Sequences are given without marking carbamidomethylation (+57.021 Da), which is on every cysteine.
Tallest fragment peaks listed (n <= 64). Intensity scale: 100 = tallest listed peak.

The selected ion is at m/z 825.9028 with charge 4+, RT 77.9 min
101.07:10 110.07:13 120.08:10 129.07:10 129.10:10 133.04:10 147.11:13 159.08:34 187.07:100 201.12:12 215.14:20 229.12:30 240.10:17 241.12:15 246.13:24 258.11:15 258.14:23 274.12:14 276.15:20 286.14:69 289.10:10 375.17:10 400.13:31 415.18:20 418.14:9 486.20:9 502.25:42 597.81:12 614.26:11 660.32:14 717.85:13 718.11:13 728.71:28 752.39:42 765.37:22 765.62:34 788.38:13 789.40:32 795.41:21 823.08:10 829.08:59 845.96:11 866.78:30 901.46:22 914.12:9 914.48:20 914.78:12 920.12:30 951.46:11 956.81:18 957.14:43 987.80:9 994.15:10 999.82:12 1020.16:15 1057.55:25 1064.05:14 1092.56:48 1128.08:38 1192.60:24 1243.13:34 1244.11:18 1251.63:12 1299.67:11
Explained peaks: 187.07 [b2] | 286.14 [b3] | 829.08 [y24³⁺] | 1092.56 [y21²⁺] | 752.39 [y22³⁺] | 502.25 [y4] | 1128.08 [y22²⁺] | 1243.13 [y24²⁺] | 159.08 [a2] | 400.13 [int(EQC-H2O)] | 866.78 [y25³⁺] | 920.12 [y26³⁺] | 229.12 [int(VE)] | 728.71 [y21³⁺] | 1057.55 [y10] | 1192.60 [y23²⁺] | 246.13 [int(CL-CO)] | 258.14 [a3] | 901.46 [y8] | 795.41 [y23³⁺] | 415.18 [b4] | 276.15 [y2] | 215.14 [int(LT)] | 914.48 [y17²⁺] | 240.10 [int(EQ-H2O)] | 258.11 [int(EQ)] | 660.32 [y6] | 1064.05 [y20²⁺] | 274.12 [int(CL)] | 788.38 [y7] | 147.11 [y1] | 110.07 [Imm-H] | 201.12 [int(VE-CO)] | 1251.63 [y12] | 597.81 [y11²⁺] | 1299.67 [y25²⁺] | 845.96 [y16²⁺] | 375.17 [int(CLT)] | 101.07 [Imm-Q] | 133.04 [Imm-C(cam)] | 129.10 [y1-H2O] | 289.10 [int(QC)] | 129.07 [int(AG)] | 418.14 [int(EQC)]
ID: DAVEQCLTEAGGNQHILNVGHGVIQGTPEEK - high
Molecular formula: C138H222N42O50S; Precursor mass error: -0.6 ppm; Share of listed intensity explained: 77%; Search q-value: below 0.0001; Protein's organism: Marchantia polymorpha; Precursor neutral mass: 3299.582 Da

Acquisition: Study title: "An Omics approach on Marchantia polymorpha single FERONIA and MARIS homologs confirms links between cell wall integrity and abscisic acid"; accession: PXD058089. The biological material was derived from Marchantia polymorpha. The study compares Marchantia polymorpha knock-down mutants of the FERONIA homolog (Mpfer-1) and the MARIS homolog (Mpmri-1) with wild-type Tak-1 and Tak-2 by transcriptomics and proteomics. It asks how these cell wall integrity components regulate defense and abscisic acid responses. Protease: trypsin. Note that the data were acquired on Q Exactive Plus with HCD fragmentation.